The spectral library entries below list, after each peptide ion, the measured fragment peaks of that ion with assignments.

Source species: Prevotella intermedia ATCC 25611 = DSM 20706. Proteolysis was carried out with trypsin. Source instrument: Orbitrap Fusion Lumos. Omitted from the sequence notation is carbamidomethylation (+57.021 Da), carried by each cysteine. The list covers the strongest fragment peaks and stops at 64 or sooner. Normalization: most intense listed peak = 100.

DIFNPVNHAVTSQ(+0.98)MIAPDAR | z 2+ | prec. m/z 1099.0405
110.07 ... 21 "immonium H"; 120.08 ... 35 "immonium F"; 129.10 ... 29;
136.08 ... 27; 147.11 ... 35; 169.13 ... 18 "internal PV-CO";
175.12 ... 27 "y1"; 178.25 ... 19; 186.12 ... 14;
187.11 ... 15; 197.13 ... 15 "internal PV"; 199.18 ... 36;
201.12 ... 53 "a2"; 209.10 ... 13 "internal HA"; 215.10 ... 25;
227.18 ... 32; 229.12 ... 34 "b2"; 233.13 ... 18;
246.16 ... 100 "y2"; 249.12 ... 13; 261.13 ... 18;
262.12 ... 26 "internal FN"; 286.14 ... 20; 310.18 ... 17;
311.17 ... 21 "internal NPV"; 327.20 ... 12; 357.18 ... 13;
364.15 ... 16; 374.21 ... 35; 376.19 ... 16 "b3";
458.24 ... 25 "y4"; 471.22 ... 13; 479.26 ... 20;
482.26 ... 15; 490.23 ... 15 "b4"; 529.27 ... 28 "y5";
560.31 ... 15; 570.29 ... 15; 594.29 ... 15;
706.39 ... 18; 707.38 ... 21; 708.36 ... 46;
773.40 ... 13 "y7"; 854.43 ... 19 "y16++"; 903.43 ... 12;
911.94 ... 13; 989.48 ... 16 "y9"; 990.48 ... 16 "b9-H2O";
1008.49 ... 14 "b9"; 1043.47 ... 18; 1089.54 ... 26 "b10-H2O";
1090.53 ... 48 "y10"; 1189.59 ... 43 "y11"; 1209.60 ... 15;
1259.64 ... 16; 1260.63 ... 53 "y12"; 1322.69 ... 13;
1396.70 ... 13; 1397.69 ... 35 "y13"; 1511.73 ... 42 "y14";
1513.71 ... 24; 1627.80 ... 16; 1666.77 ... 13;
1707.86 ... 31 "y16"
ID confidence: almost certain

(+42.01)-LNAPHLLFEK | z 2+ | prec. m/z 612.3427
86.10 ... 29 "immonium L/I"; 110.07 ... 17 "immonium H"; 120.08 ... 25 "immonium F";
128.11 ... 87 "a1"; 129.10 ... 34 "y1-H2O"; 130.09 ... 20 "y1-NH3";
136.08 ... 27; 147.11 ... 36 "y1"; 158.09 ... 8;
175.12 ... 8; 183.11 ... 15; 196.14 ... 9;
197.13 ... 9; 201.12 ... 7; 207.12 ... 6 "internal PH-CO";
211.11 ... 11; 224.14 ... 22; 228.13 ... 7;
233.16 ... 12 "internal LF-CO"; 235.12 ... 28 "internal PH"; 240.13 ... 7;
242.15 ... 8 "a2"; 251.15 ... 7 "internal HL"; 252.13 ... 37 "b2-H2O";
258.14 ... 16 "y2-H2O"; 261.16 ... 7 "internal LF"; 270.14 ... 80 "b2";
276.16 ... 13 "y2"; 323.17 ... 7 "b3-H2O"; 341.18 ... 14 "b3";
348.20 ... 13 "internal PHL"; 392.23 ... 8 "b7-H2O++"; 393.73 ... 17 "y6++";
419.24 ... 7 "internal APHL"; 423.22 ... 17 "y3"; 442.20 ... 6;
442.26 ... 37 "y7++"; 461.29 ... 12 "internal PHLL"; 477.77 ... 7 "y8++";
532.32 ... 7; 533.28 ... 7; 536.31 ... 24 "y4";
557.28 ... 11 "b5-H2O"; 575.29 ... 11 "b5"; 594.82 ... 12;
601.33 ... 14; 603.34 ... 15 "p-H2O++"; 608.36 ... 11 "internal PHLLF";
649.39 ... 27 "y5"; 670.37 ... 7 "b6-H2O"; 671.35 ... 7 "b6-NH3";
707.39 ... 11; 737.40 ... 14 "internal PHLLFE"; 761.36 ... 10;
783.45 ... 7 "b7-H2O"; 786.45 ... 21 "y6"; 801.46 ... 11 "b7";
808.43 ... 9; 883.50 ... 100 "y7"; 930.52 ... 9 "b8-H2O";
954.54 ... 46 "y8"; 961.47 ... 18; 1068.58 ... 24 "y9";
1079.55 ... 9
ID confidence: highly likely